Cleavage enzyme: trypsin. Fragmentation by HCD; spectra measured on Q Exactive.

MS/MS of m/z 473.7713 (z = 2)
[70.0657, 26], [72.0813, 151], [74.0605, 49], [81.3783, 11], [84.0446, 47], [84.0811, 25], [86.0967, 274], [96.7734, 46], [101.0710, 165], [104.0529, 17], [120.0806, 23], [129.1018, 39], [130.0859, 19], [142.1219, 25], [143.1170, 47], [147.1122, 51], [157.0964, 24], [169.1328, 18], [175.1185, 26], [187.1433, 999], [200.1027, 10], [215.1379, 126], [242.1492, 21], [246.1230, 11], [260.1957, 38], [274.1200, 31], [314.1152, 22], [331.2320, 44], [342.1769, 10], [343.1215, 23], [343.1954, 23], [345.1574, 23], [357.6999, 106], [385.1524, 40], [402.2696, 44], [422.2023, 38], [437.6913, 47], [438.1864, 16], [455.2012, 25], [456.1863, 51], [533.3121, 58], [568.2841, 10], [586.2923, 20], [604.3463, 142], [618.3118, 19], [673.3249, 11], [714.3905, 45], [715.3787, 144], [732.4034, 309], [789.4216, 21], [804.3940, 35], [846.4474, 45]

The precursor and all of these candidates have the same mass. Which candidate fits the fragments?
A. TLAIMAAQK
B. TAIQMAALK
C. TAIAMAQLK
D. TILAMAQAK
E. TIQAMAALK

Answer: E

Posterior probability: 0.99
Assignments:
mz,ion
74.0605,a1
84.0446,Imm-Q-NH3
84.0811,Imm-K-NH3
86.0967,Imm-L/I
101.0710,Imm-Q
104.0529,Imm-M
129.1018,y1-H2O
130.0859,y1-NH3
147.1122,y1
187.1433,a2
200.1027,internal QA
215.1379,b2
242.1492,internal IQ
260.1957,y2
274.1200,internal AMA
331.2320,y3
343.1954,b3
345.1574,internal AMAA
402.2696,y4
533.3121,y5
604.3463,y6
715.3787,y7-NH3
732.4034,y7